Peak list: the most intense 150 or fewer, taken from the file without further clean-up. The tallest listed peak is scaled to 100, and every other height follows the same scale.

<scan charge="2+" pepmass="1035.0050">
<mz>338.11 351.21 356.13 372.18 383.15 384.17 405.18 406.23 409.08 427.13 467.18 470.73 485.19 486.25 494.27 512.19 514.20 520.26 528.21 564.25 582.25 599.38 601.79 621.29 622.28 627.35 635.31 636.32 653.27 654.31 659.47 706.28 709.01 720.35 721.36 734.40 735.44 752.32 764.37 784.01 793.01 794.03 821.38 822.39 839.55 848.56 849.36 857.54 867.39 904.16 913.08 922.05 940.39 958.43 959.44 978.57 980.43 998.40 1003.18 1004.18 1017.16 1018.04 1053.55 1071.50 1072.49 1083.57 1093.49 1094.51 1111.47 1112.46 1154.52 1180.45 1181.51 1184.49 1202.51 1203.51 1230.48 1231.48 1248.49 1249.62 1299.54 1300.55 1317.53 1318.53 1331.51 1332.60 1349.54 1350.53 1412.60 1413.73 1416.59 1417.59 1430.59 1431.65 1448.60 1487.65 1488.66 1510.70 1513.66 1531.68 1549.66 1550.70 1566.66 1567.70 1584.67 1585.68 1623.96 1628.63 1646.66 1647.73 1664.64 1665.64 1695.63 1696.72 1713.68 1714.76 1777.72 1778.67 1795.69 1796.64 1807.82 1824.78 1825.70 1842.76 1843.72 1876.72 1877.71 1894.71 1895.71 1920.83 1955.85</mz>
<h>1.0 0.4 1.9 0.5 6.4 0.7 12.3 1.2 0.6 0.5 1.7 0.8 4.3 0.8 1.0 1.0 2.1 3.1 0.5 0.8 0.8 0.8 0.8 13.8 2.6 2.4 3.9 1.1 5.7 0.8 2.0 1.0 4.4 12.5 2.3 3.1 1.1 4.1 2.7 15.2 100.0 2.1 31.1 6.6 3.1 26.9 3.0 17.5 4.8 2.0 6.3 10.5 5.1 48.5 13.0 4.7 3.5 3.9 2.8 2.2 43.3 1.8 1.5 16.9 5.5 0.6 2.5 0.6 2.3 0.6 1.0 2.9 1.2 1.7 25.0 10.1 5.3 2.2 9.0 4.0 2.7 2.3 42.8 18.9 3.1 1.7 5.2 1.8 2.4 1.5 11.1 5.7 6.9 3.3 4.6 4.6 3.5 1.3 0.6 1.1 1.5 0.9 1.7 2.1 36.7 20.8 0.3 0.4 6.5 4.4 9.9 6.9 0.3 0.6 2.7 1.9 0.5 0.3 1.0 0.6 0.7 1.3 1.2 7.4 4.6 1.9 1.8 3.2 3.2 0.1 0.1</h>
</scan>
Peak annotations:
y3 +MVR: 405.18
y4 +D: 520.26
y5 +T: 621.29
y6 +V: 720.35
y7 +T: 821.38
y8 +H: 958.43
y9 +L: 1071.50
y10 +M: 1202.51
y11 +D: 1317.53
y11++: 659.47
y12 +V: 1416.59
y12++: 709.01
y13 +A: 1487.65
y14 +P: 1584.67
y14++: 793.01
y15 +E: 1713.68
y15++: 857.54
y16 +E: 1842.76
y16++: 922.05
y17++ +L: 978.57
b4: 485.19
b6 +PA: 653.27
b7 +V: 752.32
b8 +D: 867.39
b9 +M: 998.40
b10 +L: 1111.47
b11 +H: 1248.49
b12 +T: 1349.54
b13 +V: 1448.60
b15 +TD: 1664.64
b17 +MV: 1894.71
y8-H2O: 940.39
y11-H2O: 1299.54
y14-NH3: 1567.70
y14-H2O++: 784.01
y15-H2O++: 848.56
b6-H2O: 635.31
b7-H2O: 734.40
b9-H2O: 980.43
b10-H2O: 1093.49
b11-H2O: 1230.48
b12-H2O: 1331.51
b13-H2O: 1430.59
b15-H2O: 1646.66
y3 iso1: 406.23
b4 iso1: 486.25
y5 iso1: 622.28
b6-H2O iso1: 636.32
b6 iso1: 654.31
y6 iso1: 721.36
b7-H2O iso1: 735.44
y7 iso1: 822.39
y8 iso1: 959.44
y9 iso1: 1072.49
b10-H2O iso1: 1094.51
b10 iso1: 1112.46
y10 iso1: 1203.51
b11 iso1: 1249.62
y11 iso1: 1318.53
b12-H2O iso1: 1332.60
b12 iso1: 1350.53
y12 iso1: 1417.59
b13-H2O iso1: 1431.65
y13 iso1: 1488.66
y14 iso1: 1585.68
b15-H2O iso1: 1647.73
b15 iso1: 1665.64
y15 iso1: 1714.76
y16 iso1: 1843.72
b17 iso1: 1895.71
Possible identities:
1. [Acetyl]-ALEEPAVDMLHTVTDMVR - 70%
2. something unlisted - 30%
Observed mass: 2067.995 Da

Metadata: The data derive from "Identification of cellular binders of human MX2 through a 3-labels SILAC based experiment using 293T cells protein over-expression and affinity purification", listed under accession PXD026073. Source species: Homo sapiens. The study searches for cellular proteins that bind the interferon-induced antiviral protein MX2 in human 293T cells. Tagged MX2, MX1, the MX2 R11-13A mutant, GFP or GFP fused to the MX2 amino-terminal domain, or empty vector were over-expressed in cells labelled by 3-plex SILAC, affinity purified, pooled and compared by binding protein ratios. Conditions of this sample: strain: 293T; material: cell lysate; extract: streptavidin affinity purification. Proteins were cut into peptides with trypsin. MS/MS acquired on LTQ Orbitrap Velos. Low-resolution MS/MS; allow 0.5 m/z on fragment masses.